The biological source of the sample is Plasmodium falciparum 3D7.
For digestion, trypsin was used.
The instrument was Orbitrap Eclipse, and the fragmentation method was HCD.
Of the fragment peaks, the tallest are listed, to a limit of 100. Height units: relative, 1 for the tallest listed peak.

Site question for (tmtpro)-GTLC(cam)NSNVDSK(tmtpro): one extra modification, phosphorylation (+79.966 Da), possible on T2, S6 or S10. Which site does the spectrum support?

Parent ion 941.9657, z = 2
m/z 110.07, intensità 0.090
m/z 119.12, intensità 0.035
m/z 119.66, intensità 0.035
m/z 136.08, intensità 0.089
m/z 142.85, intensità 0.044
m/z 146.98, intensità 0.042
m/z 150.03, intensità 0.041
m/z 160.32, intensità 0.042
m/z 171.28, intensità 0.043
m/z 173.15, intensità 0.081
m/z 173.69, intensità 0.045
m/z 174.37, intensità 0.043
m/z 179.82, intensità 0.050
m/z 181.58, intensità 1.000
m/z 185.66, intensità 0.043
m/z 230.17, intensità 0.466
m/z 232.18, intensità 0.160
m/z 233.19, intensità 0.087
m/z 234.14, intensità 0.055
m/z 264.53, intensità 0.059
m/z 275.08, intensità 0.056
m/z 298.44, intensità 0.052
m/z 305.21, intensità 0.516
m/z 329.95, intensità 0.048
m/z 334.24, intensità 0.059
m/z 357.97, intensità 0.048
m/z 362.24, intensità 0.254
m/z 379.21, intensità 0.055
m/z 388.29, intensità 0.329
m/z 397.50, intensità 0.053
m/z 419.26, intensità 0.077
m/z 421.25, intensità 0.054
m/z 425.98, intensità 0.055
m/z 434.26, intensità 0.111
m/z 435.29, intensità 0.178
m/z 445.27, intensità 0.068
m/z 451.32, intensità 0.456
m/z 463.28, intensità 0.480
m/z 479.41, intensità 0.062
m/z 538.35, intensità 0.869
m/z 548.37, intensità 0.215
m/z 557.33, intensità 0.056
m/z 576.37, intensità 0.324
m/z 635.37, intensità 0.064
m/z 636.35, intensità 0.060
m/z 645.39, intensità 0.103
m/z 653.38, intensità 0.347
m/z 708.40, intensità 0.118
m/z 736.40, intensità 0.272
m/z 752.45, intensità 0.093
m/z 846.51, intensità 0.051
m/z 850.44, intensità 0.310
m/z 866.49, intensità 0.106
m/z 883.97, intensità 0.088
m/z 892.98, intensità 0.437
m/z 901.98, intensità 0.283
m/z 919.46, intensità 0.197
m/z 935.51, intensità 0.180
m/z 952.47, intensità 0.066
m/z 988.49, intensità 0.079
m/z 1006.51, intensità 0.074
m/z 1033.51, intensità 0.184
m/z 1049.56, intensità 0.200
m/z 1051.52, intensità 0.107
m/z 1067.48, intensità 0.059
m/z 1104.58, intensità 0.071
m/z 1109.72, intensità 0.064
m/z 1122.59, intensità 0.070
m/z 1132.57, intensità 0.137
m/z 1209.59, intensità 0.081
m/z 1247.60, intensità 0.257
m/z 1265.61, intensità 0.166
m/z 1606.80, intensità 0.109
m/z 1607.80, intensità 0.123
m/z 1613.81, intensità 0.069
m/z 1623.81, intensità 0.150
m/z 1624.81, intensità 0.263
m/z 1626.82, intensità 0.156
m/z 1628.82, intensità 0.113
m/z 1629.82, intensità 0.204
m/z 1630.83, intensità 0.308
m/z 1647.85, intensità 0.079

Compatible with b2 at 463.28, b3 at 576.37 and b5 at 850.44: S6. Not compatible: T2. Ion(s) y2 at 538.35, y3 at 653.38 and y5 at 866.49: match for S6, no match for S10. The modification is located at S6, i.e. (tmtpro)-GTLC(cam)NS(ph)NVDSK(tmtpro).

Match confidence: high
Assigned peaks: int(C(cam)N) at 275.08, tag ion at 305.21, a1 at 334.24, b1 at 362.24, a2 at 435.29, b2-H2O at 445.27, y1 at 451.32, b2 at 463.28, y2 at 538.35, a3 at 548.37, b3 at 576.37, y3-H2O at 635.37, y3-NH3 at 636.35, y3 at 653.38, a4 at 708.40, b4 at 736.40, y4 at 752.45, b5 at 850.44, y5 at 866.49, p-H3PO4(2+) at 892.98, b6-H3PO4 at 919.46, y6-H3PO4 at 935.51, y7-H3PO4 at 1049.56, b8-H3PO4 at 1132.57, y8-H3PO4 at 1209.59, b9-H3PO4 at 1247.60